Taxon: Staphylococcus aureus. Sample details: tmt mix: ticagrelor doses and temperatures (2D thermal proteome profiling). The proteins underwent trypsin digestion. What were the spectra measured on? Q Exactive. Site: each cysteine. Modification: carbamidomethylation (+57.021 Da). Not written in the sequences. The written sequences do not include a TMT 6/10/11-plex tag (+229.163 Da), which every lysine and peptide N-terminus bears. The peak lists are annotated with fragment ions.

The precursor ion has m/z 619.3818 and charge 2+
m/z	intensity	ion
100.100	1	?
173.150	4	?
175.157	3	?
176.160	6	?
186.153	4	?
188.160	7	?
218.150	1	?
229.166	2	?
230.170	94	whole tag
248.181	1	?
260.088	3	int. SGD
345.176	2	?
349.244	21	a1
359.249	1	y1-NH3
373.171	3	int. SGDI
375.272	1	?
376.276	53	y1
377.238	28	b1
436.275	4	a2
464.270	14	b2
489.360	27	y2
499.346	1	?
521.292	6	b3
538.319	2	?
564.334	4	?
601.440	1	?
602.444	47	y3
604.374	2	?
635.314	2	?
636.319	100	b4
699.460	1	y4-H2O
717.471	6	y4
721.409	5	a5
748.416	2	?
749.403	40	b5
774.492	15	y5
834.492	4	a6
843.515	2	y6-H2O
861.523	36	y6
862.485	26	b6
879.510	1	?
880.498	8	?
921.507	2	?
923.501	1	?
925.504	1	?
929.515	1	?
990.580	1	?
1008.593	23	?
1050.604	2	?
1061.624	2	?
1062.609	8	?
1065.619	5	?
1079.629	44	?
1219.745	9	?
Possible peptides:
  FSGDIIK (very likely)
Modifications: only the fixed ones
Chemical formula: C52[13C]8H98N10[15N]2O15
Theoretical neutral mass: 1236.7484 Da
Error: +0.5 ppm
Cleavages seen: 6 of 6
From protein: Inosine-5'-monophosphate dehydrogenase (guaB, P65169)
Protein's organism: Staphylococcus aureus
Order not fixed by the main ion series: none